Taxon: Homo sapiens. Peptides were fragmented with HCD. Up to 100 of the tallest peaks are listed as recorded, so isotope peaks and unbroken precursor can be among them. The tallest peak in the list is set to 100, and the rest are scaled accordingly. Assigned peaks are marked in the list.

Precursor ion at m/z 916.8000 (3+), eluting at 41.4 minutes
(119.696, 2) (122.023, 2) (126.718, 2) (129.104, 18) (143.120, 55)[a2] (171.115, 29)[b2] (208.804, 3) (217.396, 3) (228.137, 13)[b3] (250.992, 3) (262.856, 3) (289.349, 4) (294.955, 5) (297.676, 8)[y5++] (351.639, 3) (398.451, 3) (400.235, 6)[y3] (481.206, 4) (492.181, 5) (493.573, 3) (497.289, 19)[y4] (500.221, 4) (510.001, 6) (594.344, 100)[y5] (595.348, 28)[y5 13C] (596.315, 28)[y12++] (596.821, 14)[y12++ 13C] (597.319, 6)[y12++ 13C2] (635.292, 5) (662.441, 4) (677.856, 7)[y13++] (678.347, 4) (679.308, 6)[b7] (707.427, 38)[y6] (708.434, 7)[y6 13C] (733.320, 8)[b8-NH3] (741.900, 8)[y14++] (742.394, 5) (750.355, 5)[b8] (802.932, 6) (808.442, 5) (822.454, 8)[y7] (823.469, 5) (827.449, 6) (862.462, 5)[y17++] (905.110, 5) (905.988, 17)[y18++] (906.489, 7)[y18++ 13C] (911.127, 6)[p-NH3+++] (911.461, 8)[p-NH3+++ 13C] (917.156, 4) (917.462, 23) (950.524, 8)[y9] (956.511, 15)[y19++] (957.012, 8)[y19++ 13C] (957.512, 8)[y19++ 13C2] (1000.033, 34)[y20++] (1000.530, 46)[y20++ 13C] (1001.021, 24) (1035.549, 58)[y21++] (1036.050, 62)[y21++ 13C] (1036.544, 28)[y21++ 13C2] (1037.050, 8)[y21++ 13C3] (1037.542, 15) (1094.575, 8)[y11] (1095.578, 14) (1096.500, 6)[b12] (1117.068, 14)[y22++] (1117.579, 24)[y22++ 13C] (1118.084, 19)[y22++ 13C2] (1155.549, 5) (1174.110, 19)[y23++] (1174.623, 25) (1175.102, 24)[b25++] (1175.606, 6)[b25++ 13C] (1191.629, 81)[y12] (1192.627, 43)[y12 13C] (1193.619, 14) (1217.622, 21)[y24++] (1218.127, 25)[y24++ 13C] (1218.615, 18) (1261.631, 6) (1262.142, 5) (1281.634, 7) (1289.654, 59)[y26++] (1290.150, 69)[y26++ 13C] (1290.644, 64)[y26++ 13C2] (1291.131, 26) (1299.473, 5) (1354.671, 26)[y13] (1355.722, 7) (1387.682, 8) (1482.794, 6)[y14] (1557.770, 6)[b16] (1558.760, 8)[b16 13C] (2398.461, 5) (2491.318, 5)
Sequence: AVGSSNYASTSAGLKYPGSGADLPPPQR
Probability correct: 99%
Chemical formula: C119H186N34O41 | Theoretical neutral mass: 2747.3515 Da | Error: +9.7 ppm | Matched intensity: 79% | Cleavages seen: 21 of 27 | From protein: BRISC complex subunit Abraxas 2 (ABRAXAS2, Q15018) | Precursor neutral mass: 2747.378 Da | Residues the ladder does not order: A1-V2, G13-L14, G18-S19, G20-A21, P26-R28